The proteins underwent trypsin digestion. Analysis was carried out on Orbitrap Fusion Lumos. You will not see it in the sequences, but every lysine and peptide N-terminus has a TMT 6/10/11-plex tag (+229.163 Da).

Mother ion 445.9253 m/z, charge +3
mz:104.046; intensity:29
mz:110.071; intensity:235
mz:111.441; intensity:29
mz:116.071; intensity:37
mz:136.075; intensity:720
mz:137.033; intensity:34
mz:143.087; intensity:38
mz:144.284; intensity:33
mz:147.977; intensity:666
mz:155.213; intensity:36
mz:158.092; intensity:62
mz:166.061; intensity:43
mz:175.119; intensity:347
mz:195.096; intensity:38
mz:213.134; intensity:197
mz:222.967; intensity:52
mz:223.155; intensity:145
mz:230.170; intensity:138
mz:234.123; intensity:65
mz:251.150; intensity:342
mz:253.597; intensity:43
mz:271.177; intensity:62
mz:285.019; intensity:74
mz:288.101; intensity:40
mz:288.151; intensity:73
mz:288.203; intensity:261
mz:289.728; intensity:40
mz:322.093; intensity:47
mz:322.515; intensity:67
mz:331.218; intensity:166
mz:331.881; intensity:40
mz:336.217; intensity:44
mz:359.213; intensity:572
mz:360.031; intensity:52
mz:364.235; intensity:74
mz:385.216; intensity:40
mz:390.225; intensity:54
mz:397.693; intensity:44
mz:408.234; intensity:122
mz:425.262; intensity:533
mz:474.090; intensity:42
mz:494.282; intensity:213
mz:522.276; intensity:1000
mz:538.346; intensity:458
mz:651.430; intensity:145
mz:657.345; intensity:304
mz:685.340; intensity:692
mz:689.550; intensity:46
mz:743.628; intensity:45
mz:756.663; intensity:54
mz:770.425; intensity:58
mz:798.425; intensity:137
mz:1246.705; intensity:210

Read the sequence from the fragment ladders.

The precursor has m/z 445.9253 and charge 3+, which gives a neutral mass of 1334.754 Da.

With water plus a proton (19.018) as the starting point, the y ladder from the C-terminus reads:
y1 175.119: +156.101 = R
y2 288.203: +113.084 = L/I
y3 425.262: +137.059 = H
y4 538.346: +113.084 = L/I
y5 651.430: +113.084 = L/I
Difference between MH+ and the last y ion: 684.33 = a gap of unknown composition

Series: b; read from: N-terminus; start: a proton (1.007):
b1 359.213: +358.206 = E with the terminal +229.16
b2 522.276: +163.063 = Y
b3 685.340: +163.064 = Y
b4 798.425: +113.085 = L/I

The matching sequence is EYYLLHLR, which has a calculated mass of 1334.755 Da. The steps do not tell L from I, so the letters chosen there are not shown by the ladders.

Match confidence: very high
Peaks accounted for: 110.071 [imm H], 136.075 [imm Y], 158.092 [y1-NH3], 175.119 [y1], 213.134 [y3++], 223.155 [internal-LH-CO], 230.170 [cleaved tag], 251.150 [internal-LH], 271.177 [y2-NH3], 288.203 [y2], 331.218 [a1], 359.213 [b1], 364.235 [internal-LLH], 408.234 [y3-NH3], 425.262 [y3], 494.282 [a2], 522.276 [b2], 538.346 [y4], 651.430 [y5], 657.345 [a3], 685.340 [b3], 770.425 [a4], 798.425 [b4]